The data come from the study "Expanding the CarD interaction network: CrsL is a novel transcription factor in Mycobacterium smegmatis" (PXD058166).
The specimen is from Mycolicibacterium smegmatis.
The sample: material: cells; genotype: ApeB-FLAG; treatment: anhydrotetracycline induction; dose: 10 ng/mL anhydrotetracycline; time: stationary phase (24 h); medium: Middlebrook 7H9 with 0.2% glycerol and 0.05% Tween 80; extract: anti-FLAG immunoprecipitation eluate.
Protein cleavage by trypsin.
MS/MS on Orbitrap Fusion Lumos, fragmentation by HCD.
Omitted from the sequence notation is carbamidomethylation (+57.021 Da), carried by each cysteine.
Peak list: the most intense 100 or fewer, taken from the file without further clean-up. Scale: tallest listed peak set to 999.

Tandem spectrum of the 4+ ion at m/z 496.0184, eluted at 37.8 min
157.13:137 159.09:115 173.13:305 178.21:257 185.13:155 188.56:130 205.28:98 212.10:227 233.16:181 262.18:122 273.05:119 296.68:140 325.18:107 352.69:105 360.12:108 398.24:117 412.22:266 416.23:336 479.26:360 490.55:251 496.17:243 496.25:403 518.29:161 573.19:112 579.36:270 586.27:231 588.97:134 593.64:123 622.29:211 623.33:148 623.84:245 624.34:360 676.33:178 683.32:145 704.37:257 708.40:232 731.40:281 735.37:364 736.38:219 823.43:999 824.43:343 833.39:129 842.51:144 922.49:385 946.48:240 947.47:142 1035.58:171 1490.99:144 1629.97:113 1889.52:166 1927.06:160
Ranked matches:
1) LAQHGLDPNLVDEIRYK (high)
Theoretical neutral mass: 1980.0429 Da
Share of listed intensity explained: 50%
Source protein: DUF5313 domain-containing protein (MSMEG_0537, A0QPW0)
Measured neutral mass: 1980.044 Da
Annotation:
157.13 → a2
185.13 → b2
212.10 → int. PN
325.18 → int. PNL
412.22 → y6 2+
416.23 → y10 3+
518.29 → y8 2+
579.36 → y4
623.33 → y16 3+
623.84 → y10 2+
624.34 → y10 2+ M+1
708.40 → y5
735.37 → b7
736.38 → b7 M+1
823.43 → y6
824.43 → y6 M+1
922.49 → y7
946.48 → b9
947.47 → b9 M+1
1035.58 → y8